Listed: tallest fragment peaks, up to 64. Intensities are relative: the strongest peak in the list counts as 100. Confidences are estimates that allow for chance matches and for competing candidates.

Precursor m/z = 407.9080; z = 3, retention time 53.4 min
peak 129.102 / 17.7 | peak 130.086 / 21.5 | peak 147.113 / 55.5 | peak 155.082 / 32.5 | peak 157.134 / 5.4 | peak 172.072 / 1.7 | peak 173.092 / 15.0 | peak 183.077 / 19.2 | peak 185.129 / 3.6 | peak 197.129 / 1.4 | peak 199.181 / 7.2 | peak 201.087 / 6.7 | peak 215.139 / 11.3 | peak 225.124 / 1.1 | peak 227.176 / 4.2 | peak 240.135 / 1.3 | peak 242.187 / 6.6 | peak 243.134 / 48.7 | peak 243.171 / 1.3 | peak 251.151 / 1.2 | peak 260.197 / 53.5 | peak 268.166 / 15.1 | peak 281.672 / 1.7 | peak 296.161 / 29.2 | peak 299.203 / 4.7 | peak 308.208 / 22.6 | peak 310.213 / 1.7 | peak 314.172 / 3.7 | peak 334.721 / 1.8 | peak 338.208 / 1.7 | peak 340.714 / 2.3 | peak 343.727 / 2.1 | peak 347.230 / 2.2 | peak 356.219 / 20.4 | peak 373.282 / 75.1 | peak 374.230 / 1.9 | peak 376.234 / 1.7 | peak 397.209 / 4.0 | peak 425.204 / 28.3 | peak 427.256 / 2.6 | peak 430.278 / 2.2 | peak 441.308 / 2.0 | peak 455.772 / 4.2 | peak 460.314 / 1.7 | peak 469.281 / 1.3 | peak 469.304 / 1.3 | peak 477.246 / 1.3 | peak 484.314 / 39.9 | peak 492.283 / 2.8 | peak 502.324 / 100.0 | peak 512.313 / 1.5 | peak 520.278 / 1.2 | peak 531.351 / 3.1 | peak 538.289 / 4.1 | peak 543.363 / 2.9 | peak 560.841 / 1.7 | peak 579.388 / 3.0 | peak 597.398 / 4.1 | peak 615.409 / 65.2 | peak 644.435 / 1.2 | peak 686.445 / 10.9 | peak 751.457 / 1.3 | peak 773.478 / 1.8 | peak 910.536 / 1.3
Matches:
  GNISVAHLLAAR, 80%
  another sequence or form, 20%
Measured neutral mass: 1220.702 Da
Interpreted peaks: 172.072 b2, 340.714 y6²⁺, 376.234 y7²⁺, 430.278 y4, 469.281 y9²⁺, 543.363 y5, 751.457 y7
Probable second peptide in the scan: TPLHEIALSIK [z=3] - 147.113 y1, 260.197 y2, 347.230 y3, 460.314 y4, 531.351 y5, 644.435 y6, 773.478 y7, 910.536 y8

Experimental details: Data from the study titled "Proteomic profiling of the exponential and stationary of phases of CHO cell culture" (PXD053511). Species: Cricetulus griseus. Sample conditions: strain: CHO-K1GS (non-antibody producing); material: cell pellet; medium: CD FortiCHO with 4 mM L-glutamine; treatment: cycloheximide before harvest; dose: 100 µg/ml for 5 min; time: 96 h (exponential phase). The peptides result from digestion with trypsin. Tandem mass spectra were obtained on Orbitrap Eclipse by means of HCD fragmentation.